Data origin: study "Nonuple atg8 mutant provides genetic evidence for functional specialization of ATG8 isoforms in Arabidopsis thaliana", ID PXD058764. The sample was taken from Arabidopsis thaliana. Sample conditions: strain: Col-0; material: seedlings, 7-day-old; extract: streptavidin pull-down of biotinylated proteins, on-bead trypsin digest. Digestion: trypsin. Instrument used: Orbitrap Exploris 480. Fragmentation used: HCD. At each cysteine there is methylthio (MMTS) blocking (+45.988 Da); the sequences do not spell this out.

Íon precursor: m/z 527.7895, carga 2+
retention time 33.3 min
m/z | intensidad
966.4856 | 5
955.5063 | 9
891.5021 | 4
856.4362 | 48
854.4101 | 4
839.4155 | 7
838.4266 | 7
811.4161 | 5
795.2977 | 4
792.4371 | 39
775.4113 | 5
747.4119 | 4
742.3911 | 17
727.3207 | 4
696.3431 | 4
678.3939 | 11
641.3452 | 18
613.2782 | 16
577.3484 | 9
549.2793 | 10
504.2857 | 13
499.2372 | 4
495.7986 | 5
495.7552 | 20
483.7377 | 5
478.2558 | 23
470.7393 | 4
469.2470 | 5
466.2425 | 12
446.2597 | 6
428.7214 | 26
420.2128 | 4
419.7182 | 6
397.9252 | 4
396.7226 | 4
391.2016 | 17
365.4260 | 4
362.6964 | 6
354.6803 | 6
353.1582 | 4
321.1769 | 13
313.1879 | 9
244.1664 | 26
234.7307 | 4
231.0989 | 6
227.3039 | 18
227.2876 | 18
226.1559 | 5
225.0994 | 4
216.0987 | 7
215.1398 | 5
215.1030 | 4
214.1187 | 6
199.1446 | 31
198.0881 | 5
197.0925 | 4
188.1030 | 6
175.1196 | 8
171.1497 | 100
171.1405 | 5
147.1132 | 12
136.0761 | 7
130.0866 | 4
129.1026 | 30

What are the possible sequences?
VVNTHLM[Oxidation]PK
Posterior probability: 99%
Not ruled out: n/a

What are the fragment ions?
171.1497 → a2
856.4362 → y7
792.4371 → y7-64
199.1446 → b2
129.1026 → y1-18
244.1664 → y2
428.7214 → y7(2+)
478.2558 → y8(2+)
641.3452 → y5
742.3911 → y6
391.2016 → y3
504.2857 → y4
321.1769 → y5(2+)
466.2425 → int(NTHL)
147.1132 → y1
678.3939 → y6-64
955.5063 → y8
577.3484 → y5-64
313.1879 → b3
838.4266 → y7-18
839.4155 → y7-17
216.0987 → int(NT)
214.1187 → int(VN)
188.1030 → int(NT-28)
362.6964 → y6-18(2+)
446.2597 → y8-64(2+)
419.7182 → y7-18(2+)
226.1559 → y2-18
811.4161 → b7
469.2470 → y8-18(2+)
198.0881 → int(NT-18)
420.2128 → y7-17(2+)
130.0866 → y1-17
396.7226 → y7-64(2+)
353.1582 → int(NTH)
499.2372 → int(THLM[Oxidation])
747.4119 → b7-64
891.5021 → y8-64

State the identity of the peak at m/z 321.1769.
The peak at m/z 321.1769 is assigned to y5(2+), which represents the last 5 residues (HLMPK), charge 2+.

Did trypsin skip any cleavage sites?
None.

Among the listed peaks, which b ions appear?
b2, b3 and b7.